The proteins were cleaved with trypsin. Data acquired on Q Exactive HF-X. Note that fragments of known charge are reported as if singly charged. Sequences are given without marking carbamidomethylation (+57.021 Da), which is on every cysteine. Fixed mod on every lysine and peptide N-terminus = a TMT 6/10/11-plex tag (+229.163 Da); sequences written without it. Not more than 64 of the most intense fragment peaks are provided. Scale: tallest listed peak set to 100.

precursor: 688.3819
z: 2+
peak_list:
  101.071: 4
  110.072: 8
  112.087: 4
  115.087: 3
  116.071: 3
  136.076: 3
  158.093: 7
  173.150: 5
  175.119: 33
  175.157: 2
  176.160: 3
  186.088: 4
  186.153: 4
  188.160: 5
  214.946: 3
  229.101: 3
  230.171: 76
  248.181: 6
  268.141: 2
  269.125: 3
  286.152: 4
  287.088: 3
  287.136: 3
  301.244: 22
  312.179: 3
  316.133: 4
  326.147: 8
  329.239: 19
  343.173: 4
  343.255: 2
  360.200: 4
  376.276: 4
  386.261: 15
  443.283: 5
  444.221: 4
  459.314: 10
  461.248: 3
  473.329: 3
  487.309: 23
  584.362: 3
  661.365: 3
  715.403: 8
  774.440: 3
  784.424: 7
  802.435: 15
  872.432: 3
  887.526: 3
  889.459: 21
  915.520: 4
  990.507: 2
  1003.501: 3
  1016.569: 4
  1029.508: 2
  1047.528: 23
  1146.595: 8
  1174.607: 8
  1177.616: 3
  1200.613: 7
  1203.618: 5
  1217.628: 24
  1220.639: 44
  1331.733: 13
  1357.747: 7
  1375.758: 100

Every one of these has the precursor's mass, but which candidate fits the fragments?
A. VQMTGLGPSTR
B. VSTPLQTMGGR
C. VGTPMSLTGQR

C, namely VGTPMSLTGQR. Per candidate, the matched b and y ions number 3 for A, 3 for B and 15 for C.

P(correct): 99%
Peaks accounted for: y1 at 175.119; y3 at 360.200; y4 at 461.248; y6 at 661.365; y8 at 889.459; y9 at 990.507; y10 at 1047.528; b1 at 329.239; b2 at 386.261; b3 at 487.309; b4 at 584.362; b5 at 715.403; b6 at 802.435; b7 at 915.520; b8 at 1016.569; y1-NH3 at 158.093; y2-NH3 at 286.152; y3-NH3 at 343.173; y4-NH3 at 444.221; y8-NH3 at 872.432; y10-H2O at 1029.508; b6-H2O at 784.424; a1 at 301.244; a3 at 459.314; a6 at 774.440; a7 at 887.526; parent at 1375.758; internal-TGQ-H2O at 269.125; internal-TGQ at 287.136; internal-PMS at 316.133; imm. Q at 101.071; imm. R-NH3 at 112.087; cleaved tag at 230.171